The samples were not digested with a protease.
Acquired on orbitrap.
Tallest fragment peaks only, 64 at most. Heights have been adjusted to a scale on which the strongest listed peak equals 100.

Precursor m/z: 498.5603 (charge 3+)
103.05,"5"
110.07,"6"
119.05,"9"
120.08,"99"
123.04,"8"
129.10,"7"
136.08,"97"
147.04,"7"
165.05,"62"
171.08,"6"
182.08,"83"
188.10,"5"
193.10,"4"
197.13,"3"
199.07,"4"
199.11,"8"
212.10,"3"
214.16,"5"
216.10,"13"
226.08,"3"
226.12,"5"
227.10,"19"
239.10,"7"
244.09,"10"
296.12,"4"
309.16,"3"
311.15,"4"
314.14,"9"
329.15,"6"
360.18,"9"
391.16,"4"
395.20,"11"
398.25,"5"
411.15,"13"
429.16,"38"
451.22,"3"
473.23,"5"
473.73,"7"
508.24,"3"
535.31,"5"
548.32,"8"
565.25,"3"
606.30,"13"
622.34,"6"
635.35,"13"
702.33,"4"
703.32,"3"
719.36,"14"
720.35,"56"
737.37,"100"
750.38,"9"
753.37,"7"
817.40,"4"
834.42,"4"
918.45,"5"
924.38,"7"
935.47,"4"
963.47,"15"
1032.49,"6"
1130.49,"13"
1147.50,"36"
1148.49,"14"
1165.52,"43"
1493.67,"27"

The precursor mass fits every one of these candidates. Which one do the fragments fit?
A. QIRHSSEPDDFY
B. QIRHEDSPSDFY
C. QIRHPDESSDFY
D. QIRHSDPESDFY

Answer: D, QIRHSDPESDFY.

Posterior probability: 0.99
Annotation:
mz,ion
110.07,immonium H
120.08,immonium F
136.08,immonium Y
182.08,y(1)
199.11,int PE-CO
214.16,a(2)
227.10,int PE
296.12,int PES-H2O
314.14,int PES
329.15,y(2)
360.18,b(6)-H2O++
398.25,b(3)
429.16,int SDPE
473.23,b(8)-H2O++
473.73,b(8)-NH3++
535.31,b(4)
622.34,b(5)
719.36,b(6)-H2O
720.35,b(6)-NH3
737.37,b(6)
817.40,b(7)-NH3
834.42,b(7)
935.47,a(8)
963.47,b(8)
1032.49,b(9)-H2O
1148.49,b(10)-NH3
1165.52,b(10)
1493.67,precursor